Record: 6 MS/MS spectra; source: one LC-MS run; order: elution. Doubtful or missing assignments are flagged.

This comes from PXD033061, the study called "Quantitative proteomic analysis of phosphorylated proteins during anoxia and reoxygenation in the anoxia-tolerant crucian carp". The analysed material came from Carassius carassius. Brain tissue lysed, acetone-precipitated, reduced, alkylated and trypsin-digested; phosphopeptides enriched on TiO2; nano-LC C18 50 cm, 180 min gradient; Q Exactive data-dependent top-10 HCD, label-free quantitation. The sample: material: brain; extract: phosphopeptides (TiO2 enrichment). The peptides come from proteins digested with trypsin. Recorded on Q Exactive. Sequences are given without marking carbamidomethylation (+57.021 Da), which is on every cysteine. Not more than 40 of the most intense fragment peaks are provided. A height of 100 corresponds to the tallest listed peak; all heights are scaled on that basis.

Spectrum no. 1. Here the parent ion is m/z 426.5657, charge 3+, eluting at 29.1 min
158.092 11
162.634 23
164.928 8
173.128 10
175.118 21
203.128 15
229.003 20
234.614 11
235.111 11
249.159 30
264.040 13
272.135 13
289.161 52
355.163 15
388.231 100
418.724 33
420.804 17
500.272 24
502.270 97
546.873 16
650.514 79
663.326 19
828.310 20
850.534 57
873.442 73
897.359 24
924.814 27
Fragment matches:
175.118 y1
289.161 y2
388.231 y3
502.270 y4
873.442 y7
203.128 b3^2+
663.326 b5
158.092 y1-NH3
272.135 y2-NH3
249.159 a2
500.272 int(LKEE)
Interpretation: YLKEELNVNR
How sure: probable, 95%

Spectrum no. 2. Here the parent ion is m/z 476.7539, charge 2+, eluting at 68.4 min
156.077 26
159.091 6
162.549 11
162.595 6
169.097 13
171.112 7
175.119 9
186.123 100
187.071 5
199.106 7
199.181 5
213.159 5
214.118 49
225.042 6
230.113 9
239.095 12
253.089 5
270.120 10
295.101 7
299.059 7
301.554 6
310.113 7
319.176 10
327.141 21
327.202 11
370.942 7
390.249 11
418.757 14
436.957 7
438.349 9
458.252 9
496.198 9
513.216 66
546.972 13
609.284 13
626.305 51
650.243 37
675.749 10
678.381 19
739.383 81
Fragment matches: none made
Interpretation: not identified

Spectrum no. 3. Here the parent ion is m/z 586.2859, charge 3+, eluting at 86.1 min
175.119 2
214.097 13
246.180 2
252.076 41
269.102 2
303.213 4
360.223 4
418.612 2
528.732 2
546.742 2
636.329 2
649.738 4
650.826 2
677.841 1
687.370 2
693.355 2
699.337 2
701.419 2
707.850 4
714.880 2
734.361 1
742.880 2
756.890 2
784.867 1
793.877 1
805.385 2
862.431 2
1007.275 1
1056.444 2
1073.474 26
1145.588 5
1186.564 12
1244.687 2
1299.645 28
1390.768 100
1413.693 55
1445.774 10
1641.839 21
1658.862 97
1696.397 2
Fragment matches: none made
Interpretation: no reliable match

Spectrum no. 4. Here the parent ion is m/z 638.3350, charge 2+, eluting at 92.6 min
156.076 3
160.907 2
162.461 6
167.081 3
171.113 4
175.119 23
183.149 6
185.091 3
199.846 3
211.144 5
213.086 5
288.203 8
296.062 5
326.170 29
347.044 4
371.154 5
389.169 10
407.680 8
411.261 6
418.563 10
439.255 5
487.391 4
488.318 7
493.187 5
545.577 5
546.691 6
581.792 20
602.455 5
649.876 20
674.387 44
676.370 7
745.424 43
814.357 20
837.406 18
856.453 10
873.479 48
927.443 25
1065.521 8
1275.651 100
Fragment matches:
175.119 y1
288.203 y2
488.318 y4
1065.521 y9
581.792 y10^2+
211.144 b2
326.170 b3
183.149 a2
1275.651 parent
Interpretation: LPDVM(ox)SEISLR
How sure: favoured, 80%

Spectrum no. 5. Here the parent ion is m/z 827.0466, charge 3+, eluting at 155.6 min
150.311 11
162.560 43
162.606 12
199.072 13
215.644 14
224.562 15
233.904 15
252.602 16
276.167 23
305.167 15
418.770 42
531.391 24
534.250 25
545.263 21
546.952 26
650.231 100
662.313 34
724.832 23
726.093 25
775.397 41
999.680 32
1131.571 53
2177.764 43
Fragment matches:
276.167 y2
534.250 y4
662.313 y5
775.397 y6
1131.571 y9
Interpretation: DCSSVESQLQDVQEVLQEETR
How sure: probable, 90%

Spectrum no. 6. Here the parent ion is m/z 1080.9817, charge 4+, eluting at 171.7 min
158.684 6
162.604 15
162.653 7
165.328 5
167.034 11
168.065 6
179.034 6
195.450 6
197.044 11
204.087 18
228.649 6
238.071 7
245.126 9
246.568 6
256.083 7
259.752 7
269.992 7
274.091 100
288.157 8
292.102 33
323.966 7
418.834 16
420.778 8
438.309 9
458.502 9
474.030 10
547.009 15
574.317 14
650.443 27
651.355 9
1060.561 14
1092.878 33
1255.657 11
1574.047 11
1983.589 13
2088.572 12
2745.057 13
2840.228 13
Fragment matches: none made
Interpretation: no confident match